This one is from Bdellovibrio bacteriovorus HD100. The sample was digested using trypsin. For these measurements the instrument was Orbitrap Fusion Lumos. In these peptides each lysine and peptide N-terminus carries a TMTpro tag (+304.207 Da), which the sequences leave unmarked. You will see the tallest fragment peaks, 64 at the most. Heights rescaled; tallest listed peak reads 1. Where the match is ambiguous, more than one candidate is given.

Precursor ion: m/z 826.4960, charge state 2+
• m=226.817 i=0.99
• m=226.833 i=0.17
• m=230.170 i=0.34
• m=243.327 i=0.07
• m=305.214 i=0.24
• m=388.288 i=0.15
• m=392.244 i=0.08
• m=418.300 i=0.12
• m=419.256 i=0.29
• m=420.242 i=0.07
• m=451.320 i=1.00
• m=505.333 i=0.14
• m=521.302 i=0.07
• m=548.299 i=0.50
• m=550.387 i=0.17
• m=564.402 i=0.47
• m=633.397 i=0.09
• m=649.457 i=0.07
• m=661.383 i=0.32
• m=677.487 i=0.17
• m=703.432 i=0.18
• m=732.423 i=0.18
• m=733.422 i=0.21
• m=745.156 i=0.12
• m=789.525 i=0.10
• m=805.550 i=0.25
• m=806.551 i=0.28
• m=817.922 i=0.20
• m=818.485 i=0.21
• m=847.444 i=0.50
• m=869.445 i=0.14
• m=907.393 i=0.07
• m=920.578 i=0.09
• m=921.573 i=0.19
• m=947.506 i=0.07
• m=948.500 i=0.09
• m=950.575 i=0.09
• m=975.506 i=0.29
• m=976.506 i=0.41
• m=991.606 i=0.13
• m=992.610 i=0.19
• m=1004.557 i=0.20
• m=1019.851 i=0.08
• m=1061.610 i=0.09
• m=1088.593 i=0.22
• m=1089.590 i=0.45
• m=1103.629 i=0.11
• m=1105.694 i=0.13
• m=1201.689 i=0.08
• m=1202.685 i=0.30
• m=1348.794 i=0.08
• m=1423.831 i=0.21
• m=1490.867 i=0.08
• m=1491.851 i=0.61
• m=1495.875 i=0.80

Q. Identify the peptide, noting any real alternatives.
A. NEIADQILK - 0.99

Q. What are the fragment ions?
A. {"y1": 451.320, "y2": 564.402, "y3": 677.487, "y4": 805.550, "y5": 920.578, "y6": 991.606, "b1": 419.256, "b2": 548.299, "b3": 661.383, "b4": 732.423, "b5": 847.444, "b6": 975.506, "b7": 1088.593, "b8": 1201.689, "a3": 633.397, "a6": 947.506, "intact tag": 305.214}
Likely interfering peptide: LEGVTAEVVK (2+, m/z 827.01): y2 550.387, y3 649.457, b4 703.432, b7 1004.557, b8 1103.629